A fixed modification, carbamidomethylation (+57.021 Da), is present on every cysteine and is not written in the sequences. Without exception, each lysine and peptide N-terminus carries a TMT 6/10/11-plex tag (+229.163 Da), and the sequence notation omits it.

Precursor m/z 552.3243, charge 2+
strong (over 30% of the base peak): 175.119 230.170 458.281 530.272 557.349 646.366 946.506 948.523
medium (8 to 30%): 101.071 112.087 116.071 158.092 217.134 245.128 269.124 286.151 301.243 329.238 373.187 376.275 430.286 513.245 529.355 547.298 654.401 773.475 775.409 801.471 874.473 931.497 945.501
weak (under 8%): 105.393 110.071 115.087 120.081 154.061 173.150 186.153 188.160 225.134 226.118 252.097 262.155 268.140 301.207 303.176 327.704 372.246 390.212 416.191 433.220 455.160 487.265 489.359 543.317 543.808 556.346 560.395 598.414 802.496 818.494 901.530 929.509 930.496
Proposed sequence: VEVPFQR
ID confidence: secure, 99%
Error: +0.2 ppm | Share of listed intensity explained: 66% | Organism: Gallus gallus | Precursor neutral mass: 1102.634 Da | Residues whose order the peaks leave open: none
What each peak is:
- b3, 557.349
- b2, 458.281
- y1, 175.119
- whole tag, 230.170
- y5, 646.366
- y4-17, 530.272
- y4, 547.298
- b5, 801.471
- y6, 775.409
- b1, 329.238
- a1, 301.243
- y2-17, 286.151
- a3, 529.355
- internal-PFQ, 373.187
- y1-17, 158.092
- a5, 773.475
- imm Q, 101.071
- internal-PF-28, 217.134
- internal-PF, 245.128
- b4, 654.401
- imm R-17, 112.087
- a2, 430.286
- y2, 303.176
- y3-17, 433.220
- imm F, 120.081
- prec-18^2+, 543.317
- prec-17^2+, 543.808

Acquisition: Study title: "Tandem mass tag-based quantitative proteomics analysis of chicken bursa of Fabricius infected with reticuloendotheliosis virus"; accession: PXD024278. Source organism: Gallus gallus. The study examines how reticuloendotheliosis virus infection changes the proteome of the chicken bursa of Fabricius over time. Uninfected control chickens were compared with chickens 7, 14, 21 and 28 days after intraperitoneal infection, three chickens per group, using TMT labelling with all groups pooled in each multiplexed set. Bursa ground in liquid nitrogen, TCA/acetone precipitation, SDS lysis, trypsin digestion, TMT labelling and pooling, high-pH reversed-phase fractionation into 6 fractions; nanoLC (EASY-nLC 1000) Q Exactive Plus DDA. The proteins were cleaved with trypsin. Recorded with HCD fragmentation (instrument: Q Exactive Plus).